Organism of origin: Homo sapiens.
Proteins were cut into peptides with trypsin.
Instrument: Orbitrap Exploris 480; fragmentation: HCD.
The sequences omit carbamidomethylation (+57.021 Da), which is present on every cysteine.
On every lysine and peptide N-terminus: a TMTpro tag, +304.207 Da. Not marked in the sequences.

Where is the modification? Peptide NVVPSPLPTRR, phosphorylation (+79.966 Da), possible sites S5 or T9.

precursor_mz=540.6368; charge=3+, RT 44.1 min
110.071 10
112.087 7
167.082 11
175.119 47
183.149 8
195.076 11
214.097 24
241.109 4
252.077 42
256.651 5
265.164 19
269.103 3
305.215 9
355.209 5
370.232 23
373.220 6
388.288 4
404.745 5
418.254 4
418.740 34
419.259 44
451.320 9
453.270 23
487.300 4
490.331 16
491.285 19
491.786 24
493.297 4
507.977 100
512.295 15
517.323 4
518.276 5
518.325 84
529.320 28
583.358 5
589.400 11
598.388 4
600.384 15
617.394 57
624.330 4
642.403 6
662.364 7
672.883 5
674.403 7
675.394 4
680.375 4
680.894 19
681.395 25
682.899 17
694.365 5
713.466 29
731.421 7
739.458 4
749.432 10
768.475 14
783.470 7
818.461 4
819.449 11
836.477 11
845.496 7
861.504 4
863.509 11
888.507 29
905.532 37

Compatible with y4++ at 265.164, y6++ at 370.232 and y4+ at 529.320: S5. Not compatible: T9. Site: S5. Peptide: NVVPS[+79.9663]PLPTRR.

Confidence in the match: 0.99
Fragment annotation:
m/z 112.087: immonium R-NH3
m/z 175.119: y1+
m/z 256.651: y4-NH3++
m/z 265.164: y4++
m/z 305.215: cleaved tag
m/z 355.209: internal PTR
m/z 370.232: y6++
m/z 404.745: y7-H3PO4++
m/z 419.259: b1+
m/z 453.270: y8-H3PO4++
m/z 490.331: a2+
m/z 507.977: precursor-H3PO4+++
m/z 512.295: y4-NH3+
m/z 518.325: b2+
m/z 529.320: y4+
m/z 589.400: a3+
m/z 617.394: b3+
m/z 642.403: y5+
m/z 674.403: b10-H3PO4++
m/z 739.458: y6+
m/z 783.470: b5-H3PO4+
m/z 905.532: y8-H3PO4+